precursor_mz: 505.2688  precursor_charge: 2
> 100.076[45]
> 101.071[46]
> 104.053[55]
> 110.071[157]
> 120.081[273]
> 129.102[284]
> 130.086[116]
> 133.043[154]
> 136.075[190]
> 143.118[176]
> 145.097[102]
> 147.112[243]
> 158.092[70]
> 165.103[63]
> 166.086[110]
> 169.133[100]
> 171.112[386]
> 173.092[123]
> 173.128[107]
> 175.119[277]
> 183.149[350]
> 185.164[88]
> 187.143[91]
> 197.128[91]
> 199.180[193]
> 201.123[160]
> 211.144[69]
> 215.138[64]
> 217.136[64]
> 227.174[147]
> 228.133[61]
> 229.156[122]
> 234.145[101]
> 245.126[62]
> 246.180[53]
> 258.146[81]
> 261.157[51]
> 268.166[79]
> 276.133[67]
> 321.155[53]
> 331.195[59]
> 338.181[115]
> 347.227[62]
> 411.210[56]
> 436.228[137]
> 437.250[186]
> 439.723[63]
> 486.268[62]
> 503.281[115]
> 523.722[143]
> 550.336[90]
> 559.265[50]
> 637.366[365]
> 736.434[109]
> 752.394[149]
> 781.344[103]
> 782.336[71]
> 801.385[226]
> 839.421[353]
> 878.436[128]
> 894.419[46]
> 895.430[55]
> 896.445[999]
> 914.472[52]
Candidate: IGSDSLVYR, probability 99%
Monoisotopic mass: 1008.5240 Da
Mass error: -1.0 ppm
Explained intensity: 45%
Backbone bonds with an ion: 8 of 8
Protein match: Mannose-6-phosphate isomerase 1 (PMI1, Q9M884)
Precursor neutral mass: 1008.523 Da
Residues whose order the peaks leave open: none
Labelled peaks:
mz,ion
175.119,y1
338.181,y2
437.250,y3
550.336,y4
637.366,y5
752.394,y6
839.421,y7
896.445,y8
171.112,b2
258.146,b3
158.092,y1-17
321.155,y2-17
411.210,y7-18^2
878.436,y8-18
439.723,y8-18^2
143.118,a2
173.128,internal SL-28
201.123,internal SL
136.075,immonium Y

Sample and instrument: The sample derives from Arabidopsis thaliana. Experimental condition: material: anthers; time: flower stage 12-15; genotype: wild type; extract: anti-FLAG immunoprecipitation. Enzyme: trypsin. Acquisition details: instrument LTQ, fragmentation HCD.